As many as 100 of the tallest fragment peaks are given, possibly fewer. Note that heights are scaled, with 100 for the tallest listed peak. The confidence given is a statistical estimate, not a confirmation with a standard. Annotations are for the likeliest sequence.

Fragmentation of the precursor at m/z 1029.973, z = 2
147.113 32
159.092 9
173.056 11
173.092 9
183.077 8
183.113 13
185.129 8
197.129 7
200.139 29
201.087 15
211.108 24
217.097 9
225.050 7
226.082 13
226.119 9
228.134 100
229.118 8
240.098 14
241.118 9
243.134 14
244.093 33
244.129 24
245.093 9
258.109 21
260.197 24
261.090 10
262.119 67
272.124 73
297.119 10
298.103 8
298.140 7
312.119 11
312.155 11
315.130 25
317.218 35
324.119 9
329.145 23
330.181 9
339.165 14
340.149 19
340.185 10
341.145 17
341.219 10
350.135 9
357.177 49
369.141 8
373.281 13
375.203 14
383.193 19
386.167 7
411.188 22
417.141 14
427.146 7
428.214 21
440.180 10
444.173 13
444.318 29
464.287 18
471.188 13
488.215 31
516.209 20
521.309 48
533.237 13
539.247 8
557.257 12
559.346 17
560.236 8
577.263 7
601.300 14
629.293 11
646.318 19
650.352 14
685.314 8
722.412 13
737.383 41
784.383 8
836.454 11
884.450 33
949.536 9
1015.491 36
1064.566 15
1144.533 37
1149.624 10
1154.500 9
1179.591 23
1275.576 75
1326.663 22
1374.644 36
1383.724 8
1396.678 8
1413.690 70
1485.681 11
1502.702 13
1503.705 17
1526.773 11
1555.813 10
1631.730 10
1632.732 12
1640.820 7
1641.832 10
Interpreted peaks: 147.11: y1 +K; 260.20: y2 +L; 317.22: y3 +G; 464.29: y4 +F; 521.31: y5 +G; 650.35: y6 +E; 737.38: y7 +S; 884.45: y8 +F; 1015.49: y9 +M; 1144.53: y10 +E; 1275.58: y11 +M; 1374.64: y12 +V; 1502.70: y13 +Q; 1631.73: y14 +E; 228.13: b2 +LN; 357.18: b3 +E; 428.21: b4 +A; 557.26: b5 +E; 685.31: b6 +Q; 784.38: b7 +V; 1485.68: y13-NH3; 211.11: b2-NH3; 339.17: b3-H2O; 340.15: b3-NH3; 411.19: b4-NH3; 539.25: b5-H2O; 200.14: a2; 173.09: int. EA-CO; 183.08: int. EA-H2O; 201.09: int. EA; 226.08: int. NE-H2O; 240.10: int. EQ-H2O; 244.09: int. NE; 258.11: int. EQ; 261.09: int. ME; 262.12: int. GFG; 297.12: int. NEA-H2O; 315.13: int. NEA; 329.15: int. AEQ; 375.20: int. GFGL; 444.17: int. NEAE; 488.22: int. EQVM; 1503.71: y13 isotope; 1632.73: y14 isotope
Matches:
1) LNEAEQVMEMFSEGFGLK (confidence 90%)
Mods: none
Molecular formula: C90H139N21O30S2
Calculated mass: 2057.9438 Da
Explained intensity: 59%
Bond coverage: 16 of 17
Taxon: Aliivibrio salmonicida
Precursor neutral mass: 2057.931 Da
Order taken from the database: L1-N2

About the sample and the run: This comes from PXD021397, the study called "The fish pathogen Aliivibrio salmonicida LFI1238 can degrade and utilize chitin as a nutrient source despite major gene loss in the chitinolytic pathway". Species: Aliivibrio salmonicida LFI1238. Conditions of this sample: strain: LFI1238; medium: minimal medium with 1% beta-chitin as sole carbon source; time: mid-exponential phase. Enzymatic digestion was performed using trypsin. Instrument = Q Exactive; fragmentation = HCD.